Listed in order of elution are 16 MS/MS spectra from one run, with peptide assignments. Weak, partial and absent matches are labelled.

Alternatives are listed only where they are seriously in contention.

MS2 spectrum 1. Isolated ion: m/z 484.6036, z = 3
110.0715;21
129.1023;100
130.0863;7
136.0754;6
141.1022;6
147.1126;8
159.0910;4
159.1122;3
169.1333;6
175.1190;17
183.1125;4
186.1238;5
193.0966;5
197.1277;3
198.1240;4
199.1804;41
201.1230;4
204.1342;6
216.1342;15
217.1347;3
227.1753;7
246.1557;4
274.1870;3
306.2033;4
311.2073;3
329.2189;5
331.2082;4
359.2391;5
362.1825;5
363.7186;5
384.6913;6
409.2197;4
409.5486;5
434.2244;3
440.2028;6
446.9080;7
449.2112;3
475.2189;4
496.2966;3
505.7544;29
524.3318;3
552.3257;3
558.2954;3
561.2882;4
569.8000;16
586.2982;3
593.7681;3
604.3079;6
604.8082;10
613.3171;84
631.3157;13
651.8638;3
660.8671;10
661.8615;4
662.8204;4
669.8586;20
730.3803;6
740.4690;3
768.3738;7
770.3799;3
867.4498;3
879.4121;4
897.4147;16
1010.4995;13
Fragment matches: 175.12 (y1), 274.19 (y2), 331.21 (y3), 768.37 (y6), 384.69 (y6²⁺), 897.41 (y7), 449.21 (y7²⁺), 1010.50 (y8), 505.75 (y8²⁺), 569.80 (y9²⁺), 613.32 (y10²⁺), 669.86 (y11²⁺), 446.91 (y11³⁺), 227.18 (b2), 879.41 (y7-H2O), 440.20 (y7-H2O²⁺), 561.29 (y9-NH3²⁺), 604.31 (y10-H2O²⁺), 604.81 (y10-NH3²⁺), 199.18 (a2), 183.11 (int. IS-H2O), 198.12 (int. SK-H2O), 201.12 (int. IS), 216.13 (int. SK), 311.21 (int. ISK-H2O), 329.22 (int. ISK), 110.07 (imm H)
Top candidate: IISKIENH[Carbamidomethyl]EGVR (likely) or IISKIENHE[Carbamidomethyl]GVR (unlikely)
These differ only in where the modification sits.

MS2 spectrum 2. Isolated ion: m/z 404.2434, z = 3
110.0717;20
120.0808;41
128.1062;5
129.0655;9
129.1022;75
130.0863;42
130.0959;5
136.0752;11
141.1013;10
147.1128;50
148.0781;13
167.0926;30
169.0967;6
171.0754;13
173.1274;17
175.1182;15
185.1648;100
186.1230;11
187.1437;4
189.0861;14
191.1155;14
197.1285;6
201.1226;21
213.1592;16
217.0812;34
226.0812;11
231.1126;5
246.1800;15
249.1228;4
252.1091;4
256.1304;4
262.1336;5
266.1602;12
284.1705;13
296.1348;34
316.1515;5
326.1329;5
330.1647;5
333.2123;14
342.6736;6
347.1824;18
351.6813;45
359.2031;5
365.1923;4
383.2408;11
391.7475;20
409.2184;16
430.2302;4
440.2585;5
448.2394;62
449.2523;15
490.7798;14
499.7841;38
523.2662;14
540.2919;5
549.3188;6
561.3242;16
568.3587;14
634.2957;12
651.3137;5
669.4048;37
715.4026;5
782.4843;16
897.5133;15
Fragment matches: 147.11 (y1), 284.17 (y2), 383.24 (y3), 568.36 (y4), 669.40 (y5), 782.48 (y6), 391.75 (y6²⁺), 897.51 (y7), 499.78 (y8²⁺), 549.32 (y9²⁺), 213.16 (b2), 129.10 (y1-H2O), 130.09 (y1-NH3), 266.16 (y2-H2O), 440.26 (y7-H2O²⁺), 490.78 (y8-H2O²⁺), 185.16 (a2), 316.15 (int. VTD), 330.16 (int. TDL), 110.07 (imm H)
Top candidate: LVTDLTK[Carbamidomethyl]VHK (likely)

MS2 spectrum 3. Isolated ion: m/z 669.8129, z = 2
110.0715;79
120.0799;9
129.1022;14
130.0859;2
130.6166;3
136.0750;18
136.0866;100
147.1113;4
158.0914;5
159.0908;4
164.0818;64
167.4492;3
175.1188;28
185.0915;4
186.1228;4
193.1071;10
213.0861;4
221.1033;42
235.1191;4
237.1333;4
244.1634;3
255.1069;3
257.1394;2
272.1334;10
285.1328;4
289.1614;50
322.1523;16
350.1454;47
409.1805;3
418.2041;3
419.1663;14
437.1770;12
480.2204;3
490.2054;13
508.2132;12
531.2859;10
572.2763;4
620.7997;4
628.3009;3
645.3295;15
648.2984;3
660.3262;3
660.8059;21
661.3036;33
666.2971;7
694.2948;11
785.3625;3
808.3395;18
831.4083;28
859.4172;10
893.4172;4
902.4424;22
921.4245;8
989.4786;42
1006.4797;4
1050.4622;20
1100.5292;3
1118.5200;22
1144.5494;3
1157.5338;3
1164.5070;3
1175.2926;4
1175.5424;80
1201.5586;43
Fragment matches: 175.12 (y1), 289.16 (y2), 418.20 (y3), 531.29 (y4), 645.33 (y5), 831.41 (y6), 902.44 (y7), 989.48 (y8), 1118.52 (y9), 1175.54 (y10), 164.08 (b1), 221.10 (b2), 350.15 (b3), 437.18 (b4), 508.21 (b5), 694.29 (b6), 808.34 (b7), 921.42 (b8), 1050.46 (b9), 1164.51 (b10), 158.09 (y1-NH3), 272.13 (y2-NH3), 628.30 (y5-NH3), 1157.53 (y10-H2O), 419.17 (b4-H2O), 490.21 (b5-H2O), 136.09 (a1), 193.11 (a2), 322.15 (a3), 409.18 (a4), 480.22 (a5), 666.30 (a6), 660.81 (p-H2O²⁺), 661.30 (p-NH3²⁺), 110.07 (imm H), 159.09 (imm W)
Top candidate: [Delta:H(2)C(2)]-HGESAWNLENR (probable)
Organism: Homo sapiens
Order taken from the database: none

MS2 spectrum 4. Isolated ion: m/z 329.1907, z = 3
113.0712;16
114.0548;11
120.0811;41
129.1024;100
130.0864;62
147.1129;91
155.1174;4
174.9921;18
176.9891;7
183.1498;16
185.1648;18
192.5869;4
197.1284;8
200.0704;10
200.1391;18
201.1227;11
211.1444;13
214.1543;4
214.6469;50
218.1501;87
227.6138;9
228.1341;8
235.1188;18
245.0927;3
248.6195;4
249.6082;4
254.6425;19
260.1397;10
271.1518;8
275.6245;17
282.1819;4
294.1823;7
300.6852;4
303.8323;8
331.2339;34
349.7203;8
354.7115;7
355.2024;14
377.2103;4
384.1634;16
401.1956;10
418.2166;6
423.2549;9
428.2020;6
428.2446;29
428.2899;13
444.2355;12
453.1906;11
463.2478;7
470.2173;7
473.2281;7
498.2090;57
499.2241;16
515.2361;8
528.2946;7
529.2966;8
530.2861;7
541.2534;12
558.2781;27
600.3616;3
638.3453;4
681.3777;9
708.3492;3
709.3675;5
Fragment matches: 147.11 (y1), 218.15 (y2), 331.23 (y3), 428.29 (y4), 214.65 (y4²⁺), 349.72 (y6²⁺), 423.25 (y7²⁺), 444.24 (b3), 558.28 (b4), 129.10 (y1-H2O), 130.09 (y1-NH3), 200.14 (y2-H2O), 201.12 (y2-NH3), 541.25 (b4-NH3), 113.07 (a1), 260.14 (a2), 530.29 (a4), 183.15 (int. PL-CO), 211.14 (int. PL), 271.15 (int. RN), 282.18 (int. PLA), 418.22 (int. FRN), 120.08 (imm F)
Top candidate: [Delta:H(2)C(2)]-NFRNPLAK (probable)
Organism: Homo sapiens
Order taken from the database: none

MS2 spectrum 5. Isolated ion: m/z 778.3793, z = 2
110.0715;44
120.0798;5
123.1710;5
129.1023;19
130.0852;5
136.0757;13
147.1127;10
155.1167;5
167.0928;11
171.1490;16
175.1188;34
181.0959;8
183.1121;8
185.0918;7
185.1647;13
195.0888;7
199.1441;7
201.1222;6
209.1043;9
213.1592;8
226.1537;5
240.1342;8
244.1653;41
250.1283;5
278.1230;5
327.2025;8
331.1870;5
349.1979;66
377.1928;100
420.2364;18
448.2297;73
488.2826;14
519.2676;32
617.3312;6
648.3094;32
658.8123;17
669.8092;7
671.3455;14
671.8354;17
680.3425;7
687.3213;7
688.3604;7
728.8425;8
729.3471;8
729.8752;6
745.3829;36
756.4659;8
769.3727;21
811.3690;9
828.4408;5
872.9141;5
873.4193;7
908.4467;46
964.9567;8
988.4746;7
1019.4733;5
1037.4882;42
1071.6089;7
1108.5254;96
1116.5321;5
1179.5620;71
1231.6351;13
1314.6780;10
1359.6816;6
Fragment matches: 175.12 (y1), 488.28 (y4), 688.36 (y6), 745.38 (y7), 908.45 (y8), 1037.49 (y9), 1108.53 (y10), 1179.56 (y11), 658.81 (y12²⁺), 687.32 (y13²⁺), 183.11 (b2), 240.13 (b3), 377.19 (b4), 448.23 (b5), 519.27 (b6), 648.31 (b7), 811.37 (b8), 1019.47 (y9-H2O), 155.12 (a2), 349.20 (a4), 420.24 (a5), 769.37 (p-H2O²⁺), 167.09 (int. GH-CO), 195.09 (int. GH), 209.10 (int. HA), 110.07 (imm H), 136.08 (imm Y)
Top candidate: [Delta:H(2)C(2)]-VGGHAAEYGAEALER (likely)

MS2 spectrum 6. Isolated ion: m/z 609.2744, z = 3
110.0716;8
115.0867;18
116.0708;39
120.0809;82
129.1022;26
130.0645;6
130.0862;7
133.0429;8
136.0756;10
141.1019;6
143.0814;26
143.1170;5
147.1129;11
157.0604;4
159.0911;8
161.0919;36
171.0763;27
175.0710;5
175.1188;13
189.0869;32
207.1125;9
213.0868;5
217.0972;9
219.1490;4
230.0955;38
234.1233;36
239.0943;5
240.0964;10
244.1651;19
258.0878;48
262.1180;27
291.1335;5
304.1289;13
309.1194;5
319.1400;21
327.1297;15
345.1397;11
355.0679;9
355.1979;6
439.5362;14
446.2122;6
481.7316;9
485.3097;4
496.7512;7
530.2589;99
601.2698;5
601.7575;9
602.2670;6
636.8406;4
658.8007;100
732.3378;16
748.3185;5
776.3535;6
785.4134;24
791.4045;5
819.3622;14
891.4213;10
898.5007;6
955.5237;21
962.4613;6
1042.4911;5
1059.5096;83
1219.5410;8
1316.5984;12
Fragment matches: 175.12 (y1), 891.42 (y7), 446.21 (y7²⁺), 962.46 (y8), 481.73 (y8²⁺), 1059.51 (y9), 530.26 (y9²⁺), 1219.54 (y10), 1316.60 (y11), 658.80 (y11²⁺), 732.34 (y12²⁺), 819.36 (y14²⁺), 189.09 (b2), 1042.49 (y9-NH3), 601.76 (y10-NH3²⁺), 171.08 (b2-H2O), 345.14 (b4-H2O), 161.09 (a2), 157.06 (int. SS-H2O), 175.07 (int. SS), 234.12 (int. FN-CO), 262.12 (int. FN), 319.14 (int. FNG), 110.07 (imm H), 120.08 (imm F), 133.04 (imm C(cam))
Top candidate: STSSFPC[Carbamidomethyl]PAGH[Carbamidomethyl]FNGFR (likely)

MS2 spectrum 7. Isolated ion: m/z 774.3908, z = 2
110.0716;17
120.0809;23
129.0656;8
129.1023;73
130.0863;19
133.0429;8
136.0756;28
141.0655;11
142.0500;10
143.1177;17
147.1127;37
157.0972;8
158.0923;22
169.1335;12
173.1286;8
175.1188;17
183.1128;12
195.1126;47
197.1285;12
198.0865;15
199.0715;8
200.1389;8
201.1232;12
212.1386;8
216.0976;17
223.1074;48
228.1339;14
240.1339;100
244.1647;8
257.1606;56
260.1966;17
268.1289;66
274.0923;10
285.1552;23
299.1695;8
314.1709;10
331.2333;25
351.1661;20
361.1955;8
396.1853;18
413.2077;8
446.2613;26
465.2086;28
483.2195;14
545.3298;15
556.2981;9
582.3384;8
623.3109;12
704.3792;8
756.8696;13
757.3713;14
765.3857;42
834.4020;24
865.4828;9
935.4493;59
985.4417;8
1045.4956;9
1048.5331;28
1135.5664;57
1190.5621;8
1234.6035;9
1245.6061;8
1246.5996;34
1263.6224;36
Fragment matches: no assignments
Top candidate: no reliable match

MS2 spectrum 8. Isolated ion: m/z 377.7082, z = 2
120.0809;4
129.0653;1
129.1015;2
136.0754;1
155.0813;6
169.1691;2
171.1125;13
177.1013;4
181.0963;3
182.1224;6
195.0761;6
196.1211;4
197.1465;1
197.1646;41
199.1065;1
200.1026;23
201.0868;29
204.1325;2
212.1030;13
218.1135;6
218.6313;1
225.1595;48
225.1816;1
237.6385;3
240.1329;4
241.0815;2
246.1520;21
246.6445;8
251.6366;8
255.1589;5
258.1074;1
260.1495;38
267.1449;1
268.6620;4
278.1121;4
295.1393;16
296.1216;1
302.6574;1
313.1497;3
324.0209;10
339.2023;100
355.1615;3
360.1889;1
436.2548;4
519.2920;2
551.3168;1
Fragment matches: 218.11 (y2), 225.16 (b2), 339.20 (b3), 436.25 (b4), 200.10 (y2-H2O), 201.09 (y2-NH3), 519.29 (b5-H2O), 197.16 (a2), 171.11 (int. PT-CO), 181.10 (int. PT-H2O), 199.11 (int. PT), 212.10 (int. NP), 295.14 (int. NPT-H2O), 313.15 (int. NPT)
Top candidate: [Delta:H(2)C(2)]-VVNPTQA (probable)
Organism: Bos taurus
Order taken from the database: V1-V2, Q6-A7

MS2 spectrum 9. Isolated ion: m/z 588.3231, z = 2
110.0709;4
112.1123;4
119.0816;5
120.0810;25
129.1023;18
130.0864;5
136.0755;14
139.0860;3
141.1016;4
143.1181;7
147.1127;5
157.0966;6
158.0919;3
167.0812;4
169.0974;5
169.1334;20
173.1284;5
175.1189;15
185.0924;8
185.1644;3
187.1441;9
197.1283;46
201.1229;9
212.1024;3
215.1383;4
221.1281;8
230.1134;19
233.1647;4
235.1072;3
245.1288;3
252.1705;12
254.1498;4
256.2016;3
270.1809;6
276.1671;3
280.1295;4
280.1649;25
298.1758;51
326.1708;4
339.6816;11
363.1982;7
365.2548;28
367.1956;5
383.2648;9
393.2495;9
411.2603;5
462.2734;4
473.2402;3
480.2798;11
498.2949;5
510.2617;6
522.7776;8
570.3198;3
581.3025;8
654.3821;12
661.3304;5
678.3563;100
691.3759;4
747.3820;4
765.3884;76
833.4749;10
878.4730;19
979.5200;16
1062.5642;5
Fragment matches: 175.12 (y1), 276.17 (y2), 363.20 (y3), 510.26 (y4), 581.30 (y5), 678.36 (y6), 339.68 (y6²⁺), 765.39 (y7), 878.47 (y8), 979.52 (y9), 197.13 (b2), 298.18 (b3), 411.26 (b4), 498.29 (b5), 158.09 (y1-NH3), 661.33 (y6-NH3), 747.38 (y7-H2O), 280.16 (b3-H2O), 393.25 (b4-H2O), 480.28 (b5-H2O), 112.11 (a1), 169.13 (a2), 270.18 (a3), 383.26 (a4), 141.10 (int. PA-CO), 157.10 (int. SP-CO), 167.08 (int. SP-H2O), 169.10 (int. PA), 173.13 (int. LS-CO), 185.09 (int. SP), 187.14 (int. TL-CO), 201.12 (int. LS), 215.14 (int. TL), 235.11 (int. FS), 120.08 (imm F)
Top candidate: [Delta:H(2)C(2)]-LGTLSPAFSTR (likely)

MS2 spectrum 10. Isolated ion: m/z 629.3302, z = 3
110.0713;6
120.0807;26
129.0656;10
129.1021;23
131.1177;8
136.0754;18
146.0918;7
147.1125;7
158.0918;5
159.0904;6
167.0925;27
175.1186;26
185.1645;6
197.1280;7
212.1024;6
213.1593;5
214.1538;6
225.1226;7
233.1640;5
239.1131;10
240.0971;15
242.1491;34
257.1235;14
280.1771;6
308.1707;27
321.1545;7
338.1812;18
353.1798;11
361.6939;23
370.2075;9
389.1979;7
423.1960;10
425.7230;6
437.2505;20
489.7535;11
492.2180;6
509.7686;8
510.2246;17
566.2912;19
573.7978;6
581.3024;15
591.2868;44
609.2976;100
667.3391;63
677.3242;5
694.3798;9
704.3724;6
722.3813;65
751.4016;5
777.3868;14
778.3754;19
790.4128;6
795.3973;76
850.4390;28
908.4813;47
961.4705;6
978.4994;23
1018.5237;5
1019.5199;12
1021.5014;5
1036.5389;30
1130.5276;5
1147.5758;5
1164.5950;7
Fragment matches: 175.12 (y1), 338.18 (y2), 437.25 (y3), 566.29 (y4), 667.34 (y5), 795.40 (y6), 908.48 (y7), 1036.54 (y8), 1164.60 (y9), 308.17 (b2), 423.20 (b3), 212.10 (b3²⁺), 510.22 (b4), 609.30 (b5), 722.38 (b6), 361.69 (b6²⁺), 850.44 (b7), 425.72 (b7²⁺), 978.50 (b8), 489.75 (b8²⁺), 158.09 (y1-NH3), 321.15 (y2-NH3), 777.39 (y6-H2O), 778.38 (y6-NH3), 389.20 (y6-H2O²⁺), 1018.52 (y8-H2O), 1019.52 (y8-NH3), 509.77 (y8-H2O²⁺), 1147.58 (y9-NH3), 573.80 (y9-H2O²⁺), 492.22 (b4-H2O), 591.29 (b5-H2O), 704.37 (b6-H2O), 961.47 (b8-NH3), 167.09 (a1), 280.18 (a2), 581.30 (a5), 185.16 (int. VL-CO), 213.16 (int. VL), 214.15 (int. LQ-CO), 242.15 (int. LQ), 257.12 (int. QQ), 370.21 (int. LQQ), 110.07 (imm H), 136.08 (imm Y)
Top candidate: H[Carbamidomethyl]LDSVLQQLQTEVYR (possible) or [Carbamidomethyl]-HLDSVLQQLQTEVYR (unlikely)
These differ only in where the modification sits.

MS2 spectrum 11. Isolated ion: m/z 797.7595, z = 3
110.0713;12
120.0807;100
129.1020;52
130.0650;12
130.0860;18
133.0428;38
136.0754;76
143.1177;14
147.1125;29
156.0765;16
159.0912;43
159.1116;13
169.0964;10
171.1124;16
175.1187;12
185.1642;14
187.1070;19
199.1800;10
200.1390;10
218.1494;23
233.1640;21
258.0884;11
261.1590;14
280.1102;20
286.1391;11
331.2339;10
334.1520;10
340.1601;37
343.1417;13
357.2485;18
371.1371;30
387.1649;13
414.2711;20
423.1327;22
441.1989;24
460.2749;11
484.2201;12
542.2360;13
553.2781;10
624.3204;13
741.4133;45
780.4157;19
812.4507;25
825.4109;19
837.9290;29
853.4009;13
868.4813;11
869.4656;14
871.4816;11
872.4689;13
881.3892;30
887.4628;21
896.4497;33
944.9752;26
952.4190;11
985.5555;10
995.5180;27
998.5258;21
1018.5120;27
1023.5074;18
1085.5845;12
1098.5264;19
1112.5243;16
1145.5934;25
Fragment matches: 147.11 (y1), 357.25 (y3), 741.41 (y7), 812.45 (y8), 998.53 (y9), 1145.59 (y10), 129.10 (y1-H2O), 130.09 (y1-NH3), 484.22 (int. WAPE), 120.08 (imm F), 159.09 (imm W)
Top candidate: [Carbamidomethyl]-ESKKEDLVFIFWAPESAPLK (unlikely) or ESK[Carbamidomethyl]KEDLVFIFWAPESAPLK (unlikely)
These differ only in where the modification sits.

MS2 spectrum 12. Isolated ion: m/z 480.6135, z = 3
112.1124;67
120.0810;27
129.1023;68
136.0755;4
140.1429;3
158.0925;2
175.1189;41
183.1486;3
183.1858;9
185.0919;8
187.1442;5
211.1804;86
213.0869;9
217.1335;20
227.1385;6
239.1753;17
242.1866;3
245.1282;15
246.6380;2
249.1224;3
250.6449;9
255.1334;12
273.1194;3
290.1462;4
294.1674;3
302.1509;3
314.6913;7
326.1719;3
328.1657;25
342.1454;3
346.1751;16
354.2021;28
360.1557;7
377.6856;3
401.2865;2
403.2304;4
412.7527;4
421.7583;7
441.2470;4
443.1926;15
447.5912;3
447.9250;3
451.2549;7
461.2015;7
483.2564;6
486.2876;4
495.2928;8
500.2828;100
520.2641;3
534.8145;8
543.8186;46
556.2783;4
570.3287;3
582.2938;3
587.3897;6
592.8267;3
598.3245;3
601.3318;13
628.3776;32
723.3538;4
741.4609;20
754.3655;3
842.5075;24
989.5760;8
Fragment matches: 175.12 (y1), 290.15 (y2), 403.23 (y3), 500.28 (y4), 250.64 (y4²⁺), 628.38 (y5), 314.69 (y5²⁺), 741.46 (y6), 842.51 (y7), 421.76 (y7²⁺), 989.58 (y8), 495.29 (y8²⁺), 543.82 (y9²⁺), 601.33 (y10²⁺), 239.18 (b2), 354.20 (b3), 451.25 (b4), 598.32 (b5), 158.09 (y1-NH3), 273.12 (y2-NH3), 483.26 (y4-NH3), 412.75 (y7-H2O²⁺), 486.29 (y8-H2O²⁺), 534.81 (y9-H2O²⁺), 211.18 (a2), 570.33 (a5), 185.09 (int. DP-CO), 213.09 (int. DP), 217.13 (int. PF-CO), 242.19 (int. IK), 245.13 (int. PF), 249.12 (int. FT), 326.17 (int. LDP), 328.17 (int. PFT-H2O), 346.18 (int. PFT), 360.16 (int. DPF), 461.20 (int. DPFT), 120.08 (imm F)
Top candidate: [Delta:H(2)C(2)]-VLDPFTIKPLDR (probable)
Organism: Homo sapiens
Order taken from the database: V1-L2

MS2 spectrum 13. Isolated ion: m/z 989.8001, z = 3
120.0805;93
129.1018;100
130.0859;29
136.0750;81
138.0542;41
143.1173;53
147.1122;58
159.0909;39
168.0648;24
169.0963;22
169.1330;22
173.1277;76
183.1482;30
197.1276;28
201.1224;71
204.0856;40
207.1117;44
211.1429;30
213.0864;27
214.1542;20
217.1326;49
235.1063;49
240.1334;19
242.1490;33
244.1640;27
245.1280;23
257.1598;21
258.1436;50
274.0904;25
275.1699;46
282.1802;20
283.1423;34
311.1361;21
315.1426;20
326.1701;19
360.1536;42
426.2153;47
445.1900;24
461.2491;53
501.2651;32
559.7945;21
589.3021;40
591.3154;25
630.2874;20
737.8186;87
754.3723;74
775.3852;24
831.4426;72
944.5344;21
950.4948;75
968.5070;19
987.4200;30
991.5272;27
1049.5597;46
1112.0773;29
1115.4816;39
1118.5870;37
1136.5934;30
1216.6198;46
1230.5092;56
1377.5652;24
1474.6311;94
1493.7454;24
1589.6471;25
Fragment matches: 147.11 (y1), 275.17 (y2), 461.25 (y3), 589.30 (y5), 775.39 (y6), 987.42 (y8), 1115.48 (y9), 1230.51 (y10), 1377.57 (y11), 1474.63 (y12), 737.82 (y12²⁺), 1589.65 (y13), 235.11 (b2), 591.32 (b5), 754.37 (b6), 426.22 (b7²⁺), 950.49 (b8), 1049.56 (b9), 1136.59 (b10), 1493.75 (b13), 129.10 (y1-H2O), 130.09 (y1-NH3), 257.16 (y2-H2O), 258.14 (y2-NH3), 1118.59 (b10-H2O), 559.79 (b10-H2O²⁺), 207.11 (a2), 169.13 (int. PV-CO), 173.13 (int. SI-CO), 197.13 (int. PV), 201.12 (int. SI), 213.09 (int. DP), 217.13 (int. PF-CO), 245.13 (int. PF), 315.14 (int. WQ), 360.15 (int. DPF), 445.19 (int. SIED), 120.08 (imm F), 136.08 (imm Y), 159.09 (imm W)
Top candidate: SFIKDYPVVSIEDPFDQD[Dehydrated]DWGAWQK (possible) or SFIKDYPVVSIEDPFDQDD[Dehydrated]WGAWQK (possible)
These differ only in where the modification sits.
Organism: Homo sapiens

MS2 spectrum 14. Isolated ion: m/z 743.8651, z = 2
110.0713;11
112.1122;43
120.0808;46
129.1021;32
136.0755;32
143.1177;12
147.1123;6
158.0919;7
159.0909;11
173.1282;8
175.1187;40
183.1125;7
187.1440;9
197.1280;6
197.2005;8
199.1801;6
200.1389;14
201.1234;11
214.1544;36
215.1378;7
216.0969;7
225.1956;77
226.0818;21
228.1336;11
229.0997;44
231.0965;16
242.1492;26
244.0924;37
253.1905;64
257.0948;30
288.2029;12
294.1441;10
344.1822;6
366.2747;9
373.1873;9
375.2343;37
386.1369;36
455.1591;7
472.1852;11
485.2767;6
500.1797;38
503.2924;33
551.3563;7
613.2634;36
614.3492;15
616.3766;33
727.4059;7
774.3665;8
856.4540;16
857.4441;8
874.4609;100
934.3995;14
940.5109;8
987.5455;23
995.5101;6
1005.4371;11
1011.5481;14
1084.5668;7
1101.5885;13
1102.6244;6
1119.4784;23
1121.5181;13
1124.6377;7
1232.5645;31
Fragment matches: 175.12 (y1), 288.20 (y2), 375.23 (y3), 503.29 (y4), 616.38 (y5), 874.46 (y7), 987.55 (y8), 1101.59 (y9), 257.09 (b2), 386.14 (b3), 500.18 (b4), 613.26 (b5), 158.09 (y1-NH3), 485.28 (y4-H2O), 727.41 (y6-H2O), 856.45 (y7-H2O), 1084.57 (y9-NH3), 229.10 (a2), 472.19 (a4), 173.13 (int. SL-CO), 183.11 (int. SL-H2O), 200.14 (int. NL-CO), 201.12 (int. SL), 214.15 (int. LQ-CO), 216.10 (int. QS), 226.08 (int. EN-H2O), 228.13 (int. NL), 242.15 (int. LQ), 244.09 (int. EN)
Top candidate: C[Pyro-carbamidomethyl]IENLEELQSLR (likely)

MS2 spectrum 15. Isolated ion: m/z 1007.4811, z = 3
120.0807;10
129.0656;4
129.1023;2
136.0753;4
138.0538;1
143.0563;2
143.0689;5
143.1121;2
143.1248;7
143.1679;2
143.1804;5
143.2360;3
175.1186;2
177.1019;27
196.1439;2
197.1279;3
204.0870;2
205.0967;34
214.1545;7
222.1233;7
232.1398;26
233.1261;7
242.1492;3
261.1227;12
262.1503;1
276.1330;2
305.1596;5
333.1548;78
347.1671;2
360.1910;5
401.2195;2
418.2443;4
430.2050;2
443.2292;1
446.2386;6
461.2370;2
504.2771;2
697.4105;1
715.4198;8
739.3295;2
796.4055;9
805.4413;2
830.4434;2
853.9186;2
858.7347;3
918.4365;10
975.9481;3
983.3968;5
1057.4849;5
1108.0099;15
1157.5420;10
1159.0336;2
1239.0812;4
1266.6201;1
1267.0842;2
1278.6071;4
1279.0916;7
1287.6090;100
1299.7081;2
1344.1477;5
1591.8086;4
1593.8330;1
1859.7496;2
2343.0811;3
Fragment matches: 175.12 (y1), 232.14 (y2), 347.17 (y3), 715.42 (y6), 830.44 (y7), 1299.71 (y11), 1591.81 (y13), 796.41 (y13²⁺), 853.92 (y14²⁺), 918.44 (y15²⁺), 975.95 (y16²⁺), 1057.48 (y17²⁺), 1108.01 (y18²⁺), 1157.54 (y19²⁺), 1239.08 (y20²⁺), 1287.61 (y21²⁺), 1344.15 (y22²⁺), 205.10 (b2), 333.15 (b3), 446.24 (b4), 697.41 (y6-H2O), 1279.09 (y21-NH3²⁺), 177.10 (a2), 305.16 (a3), 418.24 (a4), 214.15 (int. QI-CO), 233.13 (int. PY-CO), 242.15 (int. QI), 261.12 (int. PY), 276.13 (int. FQ), 360.19 (int. PYV), 461.24 (int. PYVT), 739.33 (int. PYVTYD), 120.08 (imm F), 136.08 (imm Y)
Top candidate: GFQIPYVTYDEDYEQLVEDIVRDGR selected as M+1 (confident)
Elemental formula: C135H199N33O46
Organism: Homo sapiens
Order taken from the database: G1-F2, Y13-E14, Q15-E18, I20-R22

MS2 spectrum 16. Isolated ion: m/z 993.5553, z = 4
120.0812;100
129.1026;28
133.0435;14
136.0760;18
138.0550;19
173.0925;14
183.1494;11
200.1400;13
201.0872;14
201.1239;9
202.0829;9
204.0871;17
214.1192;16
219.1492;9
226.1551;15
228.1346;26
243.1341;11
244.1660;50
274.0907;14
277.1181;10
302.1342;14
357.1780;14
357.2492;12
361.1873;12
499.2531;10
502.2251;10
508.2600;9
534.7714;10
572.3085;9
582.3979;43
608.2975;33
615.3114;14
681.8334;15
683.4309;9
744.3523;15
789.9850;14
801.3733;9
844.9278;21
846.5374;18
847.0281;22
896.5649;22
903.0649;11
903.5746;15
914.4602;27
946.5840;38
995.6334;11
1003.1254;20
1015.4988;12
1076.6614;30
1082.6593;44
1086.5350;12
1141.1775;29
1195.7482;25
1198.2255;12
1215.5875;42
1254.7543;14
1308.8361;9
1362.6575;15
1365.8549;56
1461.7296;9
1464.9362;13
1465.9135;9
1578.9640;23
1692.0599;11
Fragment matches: 244.17 (y2), 357.25 (y3), 582.40 (y5), 896.56 (y8), 995.63 (y9), 1082.66 (y10), 1195.75 (y11), 1308.84 (y12), 1365.85 (y13), 683.43 (y13²⁺), 1464.94 (y14), 1578.96 (y15), 789.99 (y15²⁺), 1692.06 (y16), 846.54 (y16²⁺), 903.06 (y17²⁺), 946.58 (y18²⁺), 1003.13 (y19²⁺), 1076.66 (y20²⁺), 1141.18 (y21²⁺), 1254.75 (y23²⁺), 202.08 (b2), 502.23 (b5), 615.31 (b6), 744.35 (b7), 801.37 (b8), 914.46 (b9), 1015.50 (b10), 508.26 (b10²⁺), 1086.54 (b11), 1215.59 (b12), 608.30 (b12²⁺), 1362.66 (b13), 681.83 (b13²⁺), 1461.73 (b14), 844.93 (b16²⁺), 129.10 (y1-H2O), 226.16 (y2-H2O), 499.25 (b10-H2O²⁺), 534.77 (b11-H2O²⁺), 173.09 (int. TA), 200.14 (int. NL-CO), 201.09 (int. AE), 201.12 (int. LS), 214.12 (int. VN), 228.13 (int. NL), 243.13 (int. IE), 277.12 (int. EF), 302.13 (int. TAE), 357.18 (int. NLE), 361.19 (int. FVN), 120.08 (imm F), 903.57 (y17²⁺ M+1)
Top candidate: SNDGKIEGLTAEFVNLEFLSLINVGLISVSNLPKLPK selected as M+2 (confident)
Elemental formula: C181H298N44O55
Organism: Homo sapiens
Order taken from the database: S1-N2, D3-K5, N15-L16, S30-L32, P33-K34, P36-K37

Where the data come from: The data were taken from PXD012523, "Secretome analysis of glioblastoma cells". The sample was sourced from Homo sapiens. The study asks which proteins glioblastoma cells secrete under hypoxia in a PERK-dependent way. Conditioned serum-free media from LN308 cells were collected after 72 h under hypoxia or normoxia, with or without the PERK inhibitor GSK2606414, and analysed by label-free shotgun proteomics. Conditions of this sample: strain: LN308 glioblastoma cell line; material: conditioned medium (secretome); medium: serum-free DMEM; extract: ethanol-precipitated proteins, tryptic digest. For digestion, trypsin was used. MS/MS on Q Exactive, fragmentation by HCD.